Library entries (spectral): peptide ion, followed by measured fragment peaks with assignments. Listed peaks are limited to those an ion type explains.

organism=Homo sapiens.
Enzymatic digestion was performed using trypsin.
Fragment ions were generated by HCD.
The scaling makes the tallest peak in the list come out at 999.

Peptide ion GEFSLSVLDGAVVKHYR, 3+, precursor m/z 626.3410
120.082 = 999 imm(F)
136.076 = 34 imm(Y)
159.078 = 319 a2
173.130 = 102 internal SL-CO
175.120 = 143 y1
187.072 = 404 b2
201.125 = 136 internal SL
207.114 = 139 internal FS-CO
217.099 = 46 internal FS-H2O
229.119 = 42 internal LD
235.109 = 194 internal FS
270.146 = 46 internal SLS-H2O
282.183 = 45 internal LSV-H2O
286.141 = 39 internal LDG
288.157 = 84 internal SLS
300.193 = 35 internal LSV
334.142 = 98 b3
338.183 = 130 y2
403.162 = 44 b4-H2O
421.176 = 80 b4
465.274 = 237 y8²⁺
475.244 = 242 y3
522.785 = 185 y9²⁺
579.328 = 340 y10²⁺
603.344 = 234 y4
628.862 = 355 y11²⁺
672.381 = 763 y12²⁺
702.412 = 262 y5
728.920 = 346 y13²⁺
763.432 = 48 y14-H2O²⁺
772.438 = 365 y14²⁺
801.474 = 148 y6
845.968 = 232 y15²⁺
872.517 = 46 y7
929.540 = 359 y8
1044.565 = 425 y9
1157.647 = 279 y10
ID confidence: 0.99

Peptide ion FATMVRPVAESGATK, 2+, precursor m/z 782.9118
120.081 = 368 imm(F)
129.102 = 537 y1-H2O
130.087 = 339 y1-NH3
147.113 = 575 y1
173.092 = 57 internal AT
191.118 = 348 a2
219.113 = 324 b2
230.150 = 268 y2-H2O
233.095 = 58 internal TM
248.160 = 999 y2
302.150 = 130 b3-H2O
317.145 = 51 internal SGAT
319.198 = 205 y3
320.161 = 325 b3
376.220 = 249 y4
433.191 = 94 b4-H2O
445.238 = 57 y5-H2O
451.201 = 49 b4
463.251 = 611 y5
550.272 = 49 b5
592.298 = 120 y6
614.811 = 118 b12-H2O²⁺
663.331 = 103 y7
665.352 = 49 y13-NH3²⁺
673.857 = 196 y13²⁺
706.369 = 351 b6
709.374 = 98 y14²⁺
773.904 = 667 prec-H2O²⁺
774.407 = 705 prec-H2O²⁺+i
859.449 = 333 y9
874.499 = 113 a8
902.493 = 157 b8
973.524 = 250 b9
998.528 = 155 y10-NH3
1015.552 = 168 y10
1074.576 = 143 a10
1102.573 = 596 b10
1114.617 = 114 y11
1189.604 = 169 b11
1218.626 = 63 a12
1228.626 = 46 b12-H2O
1229.638 = 51 b12-H2O+i
1245.662 = 60 y12
1246.627 = 430 b12
1289.666 = 534 a13
1317.662 = 758 b13
1346.700 = 155 y13
1390.722 = 261 a14
1400.705 = 58 b14-H2O
1418.722 = 387 b14
ID confidence: 0.99

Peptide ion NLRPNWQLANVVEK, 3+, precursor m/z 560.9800
129.102 = 617 y1-H2O
130.086 = 254 y1-NH3
147.113 = 322 y1
159.091 = 917 imm(W)
186.087 = 208 internal AN
200.139 = 779 a2
201.123 = 205 internal VE-CO
212.102 = 266 internal PN
228.134 = 274 b2
229.118 = 263 internal VE
258.144 = 350 y2-H2O
276.155 = 206 y2
285.155 = 282 internal ANV
299.171 = 102 internal LAN
375.224 = 397 y3
384.235 = 581 b3
391.207 = 196 b6²⁺
446.725 = 279 b7-NH3²⁺
455.236 = 97 b7²⁺
474.290 = 105 y4
554.279 = 97 internal RPNW
567.334 = 247 a5
571.308 = 234 y5-NH3
578.302 = 261 b5-NH3
588.333 = 329 y5
595.331 = 983 b5
659.370 = 999 y6
694.373 = 91 b12-H2O²⁺
727.397 = 244 y12²⁺
753.415 = 285 a6
772.453 = 836 y7
781.412 = 376 b6
883.485 = 277 y8-NH3
909.464 = 319 b7
ID confidence: 0.90

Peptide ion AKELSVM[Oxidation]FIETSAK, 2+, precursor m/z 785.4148
129.103 = 999 y1-H2O
130.087 = 46 y1-NH3
147.113 = 141 y1
183.114 = 44 b2-NH3
200.140 = 595 b2
218.151 = 106 y2
243.135 = 21 internal EL
305.183 = 199 y3
311.172 = 190 b3-H2O
329.182 = 418 b3
353.220 = 32 internal KEL-H2O
371.232 = 81 internal KEL
388.217 = 21 y4-H2O
406.231 = 316 y4
414.272 = 42 a4
442.266 = 373 b4
458.260 = 27 internal KELS
517.265 = 39 y5-H2O
529.303 = 135 b5
535.274 = 319 y5
628.366 = 153 b6
648.359 = 129 y6
776.410 = 84 prec-H2O²⁺
795.426 = 262 y7
878.468 = 169 y8-CH4SO
922.473 = 31 b8
942.467 = 302 y8
977.526 = 138 y9-CH4SO
1064.564 = 188 y10-CH4SO
1128.562 = 458 y10
1164.600 = 47 b10
1177.648 = 104 y11-CH4SO
1241.649 = 257 y11
1306.696 = 101 y12-CH4SO
1307.701 = 120 y12-CH4SO+i
1370.698 = 287 y12
1423.713 = 27 b13
ID confidence: 0.99

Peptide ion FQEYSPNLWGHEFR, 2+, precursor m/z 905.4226
120.081 = 664 imm(F)
136.075 = 36 imm(Y)
175.119 = 80 y1
212.104 = 62 internal PN
258.108 = 87 internal QE
259.108 = 282 b2-NH3
276.135 = 747 b2
322.188 = 81 y2
325.186 = 75 internal PNL
388.148 = 51 b3-NH3
405.176 = 488 b3
421.173 = 55 internal QEY
568.235 = 60 b4
578.285 = 60 y9²⁺
588.289 = 84 y4
645.315 = 320 y5
831.391 = 441 y6
944.478 = 107 y7
1058.515 = 80 y8
1155.570 = 999 y9
1242.601 = 628 y10
1405.666 = 337 y11
1516.700 = 67 y12-H2O
1534.698 = 264 y12
ID confidence: 0.99